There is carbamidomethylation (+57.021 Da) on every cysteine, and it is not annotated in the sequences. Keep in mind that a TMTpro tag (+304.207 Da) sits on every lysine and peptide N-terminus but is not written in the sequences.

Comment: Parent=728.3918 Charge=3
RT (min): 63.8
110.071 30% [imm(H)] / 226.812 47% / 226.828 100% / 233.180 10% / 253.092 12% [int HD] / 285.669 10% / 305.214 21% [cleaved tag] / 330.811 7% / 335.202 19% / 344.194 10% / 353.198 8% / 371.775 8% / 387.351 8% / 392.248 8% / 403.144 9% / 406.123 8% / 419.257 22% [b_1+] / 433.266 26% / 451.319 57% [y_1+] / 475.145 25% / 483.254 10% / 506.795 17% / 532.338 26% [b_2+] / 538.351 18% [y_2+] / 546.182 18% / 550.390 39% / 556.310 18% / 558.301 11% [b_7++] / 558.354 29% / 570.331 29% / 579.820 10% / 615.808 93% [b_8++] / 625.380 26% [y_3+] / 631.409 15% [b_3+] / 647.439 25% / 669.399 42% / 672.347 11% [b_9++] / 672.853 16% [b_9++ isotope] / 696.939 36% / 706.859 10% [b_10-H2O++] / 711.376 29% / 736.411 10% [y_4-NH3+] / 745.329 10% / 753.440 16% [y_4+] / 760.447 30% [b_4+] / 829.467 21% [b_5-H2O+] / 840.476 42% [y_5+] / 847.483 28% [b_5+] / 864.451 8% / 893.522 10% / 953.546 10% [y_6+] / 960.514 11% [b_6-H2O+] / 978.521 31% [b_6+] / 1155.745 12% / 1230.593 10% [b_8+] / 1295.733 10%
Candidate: NLVESMHDISQSSK
Probability: 99%
Close rivals: nothing close
Modified residues: only the fixed ones
Formula: C80[13C]14H157N21[15N]4O31S
Theoretical neutral mass: 2182.1549 Da
Precursor mass error: -0.6 ppm
Cleavages seen: 13 of 13
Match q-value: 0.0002
Neutral mass: 2182.154 Da
Order not fixed by the main ion series: none

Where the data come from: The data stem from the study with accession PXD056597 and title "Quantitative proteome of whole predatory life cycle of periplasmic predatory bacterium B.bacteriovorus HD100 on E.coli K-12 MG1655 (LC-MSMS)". Organism(s): Bdellovibrio bacteriovorus HD100. Recorded for this sample: strain: HD100 and K-12 MG1655; material: cell pellet; genotype: wild type; medium: Ca/HEPES buffer. Digestion: trypsin. What were the spectra measured on? Orbitrap Fusion Lumos.